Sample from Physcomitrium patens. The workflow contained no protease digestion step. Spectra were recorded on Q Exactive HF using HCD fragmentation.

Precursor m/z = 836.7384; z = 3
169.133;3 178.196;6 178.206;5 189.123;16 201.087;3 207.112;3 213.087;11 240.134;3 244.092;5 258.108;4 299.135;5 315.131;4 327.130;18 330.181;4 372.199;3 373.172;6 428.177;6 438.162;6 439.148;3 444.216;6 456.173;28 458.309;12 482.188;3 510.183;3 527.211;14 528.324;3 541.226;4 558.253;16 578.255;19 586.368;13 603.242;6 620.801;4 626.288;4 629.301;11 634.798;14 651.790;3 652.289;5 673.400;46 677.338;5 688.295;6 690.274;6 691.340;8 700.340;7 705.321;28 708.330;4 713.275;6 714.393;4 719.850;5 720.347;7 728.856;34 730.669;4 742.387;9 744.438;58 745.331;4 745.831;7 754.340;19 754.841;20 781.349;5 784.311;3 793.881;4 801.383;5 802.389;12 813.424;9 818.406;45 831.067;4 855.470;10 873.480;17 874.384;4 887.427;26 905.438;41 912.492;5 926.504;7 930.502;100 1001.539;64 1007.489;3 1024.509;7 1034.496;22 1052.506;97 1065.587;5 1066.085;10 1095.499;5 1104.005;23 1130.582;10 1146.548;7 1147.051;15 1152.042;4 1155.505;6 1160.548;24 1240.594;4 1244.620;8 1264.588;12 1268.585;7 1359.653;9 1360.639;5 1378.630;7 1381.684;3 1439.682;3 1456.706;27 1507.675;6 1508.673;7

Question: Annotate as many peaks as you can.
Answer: 189.12 (y2) | 201.09 (internal EA) | 213.09 (internal PD) | 240.13 (b2-18) | 244.09 (internal NE) | 258.11 (internal EAG) | 315.13 (internal NEA) | 327.13 (internal PDN) | 372.20 (internal SQR) | 373.17 (b3) | 444.22 (b8-18(2+)) | 456.17 (internal PDNE) | 458.31 (y4) | 527.21 (internal PDNEA) | 541.23 (b5-17) | 558.25 (b5) | 586.37 (y5) | 673.40 (y6) | 688.30 (b6-17) | 705.32 (b6) | 719.85 (y14-18(2+)) | 720.35 (y14-17(2+)) | 728.86 (y14(2+)) | 744.44 (y7) | 745.33 (b13-18(2+)) | 745.83 (b13-17(2+)) | 754.34 (b13(2+)) | 754.84 (b13(2+) isotope) | 781.35 (b14-17(2+)) | 793.88 (y15-17(2+)) | 801.38 (b7-17) | 802.39 (y15(2+)) | 818.41 (b7) | 831.07 (parent-17(3+)) | 855.47 (y8-18) | 873.48 (y8) | 874.38 (b16-17(2+)) | 887.43 (b8-18) | 905.44 (b8) | 912.49 (y9-18) | 930.50 (y9) | 1001.54 (y10) | 1024.51 (a9) | 1034.50 (b9-18) | 1052.51 (b9) | 1095.50 (b20-17(2+)) | 1104.01 (b20(2+)) | 1130.58 (y11) | 1152.04 (b21-17(2+)) | 1160.55 (b21(2+)) | 1244.62 (y12) | 1264.59 (b11) | 1359.65 (y13) | 1378.63 (b12) | 1439.68 (y14-17) | 1456.71 (y14) | 1507.68 (b13) | 1508.67 (b13 isotope)

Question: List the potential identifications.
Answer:
#1 KEDNAFLSFPDNEAGEASQRILG (confidence 99%)

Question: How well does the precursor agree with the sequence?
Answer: Calculated m/z 836.7382 implies an error of +0.2 ppm.